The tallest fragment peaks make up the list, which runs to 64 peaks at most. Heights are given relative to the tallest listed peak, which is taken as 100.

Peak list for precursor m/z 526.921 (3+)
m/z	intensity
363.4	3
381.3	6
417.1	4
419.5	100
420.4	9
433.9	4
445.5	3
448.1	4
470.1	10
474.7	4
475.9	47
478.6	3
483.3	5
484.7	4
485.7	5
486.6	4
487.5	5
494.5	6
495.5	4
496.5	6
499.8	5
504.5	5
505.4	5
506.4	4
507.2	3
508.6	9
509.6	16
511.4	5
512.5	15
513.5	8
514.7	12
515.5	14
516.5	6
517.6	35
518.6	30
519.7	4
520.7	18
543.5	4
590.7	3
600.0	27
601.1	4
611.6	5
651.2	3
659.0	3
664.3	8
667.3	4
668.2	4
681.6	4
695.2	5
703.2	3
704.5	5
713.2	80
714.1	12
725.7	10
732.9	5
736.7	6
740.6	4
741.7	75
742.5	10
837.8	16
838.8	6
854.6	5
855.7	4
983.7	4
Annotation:
- b4+, 381.3
- y12+++ or b9-H2O++, 475.9
- y4+, 512.5
- y10++, 600.0
- y5+, 611.6
- y12++, 713.2
- y6+ or b7+, 725.7
- y13++, 741.7
- y8+, 983.7
Candidates:
- PGPESKEENVYMAK, probability 99%
Formula: C68H107N17O24S
Intensity explained: 36%
Bond coverage: 6 of 13
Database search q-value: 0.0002

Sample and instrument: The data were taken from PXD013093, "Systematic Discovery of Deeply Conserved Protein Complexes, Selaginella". Sample: Selaginella moellendorffii. Experimental condition: run type: fraction series; material: green tissue; extract: native protein extract, size exclusion chromatography; fraction: SEC fraction 23. The proteins had been digested by trypsin. Measurements were performed with Orbitrap Fusion Lumos as the instrument. MS2 resolution: low (0.5 m/z tolerance).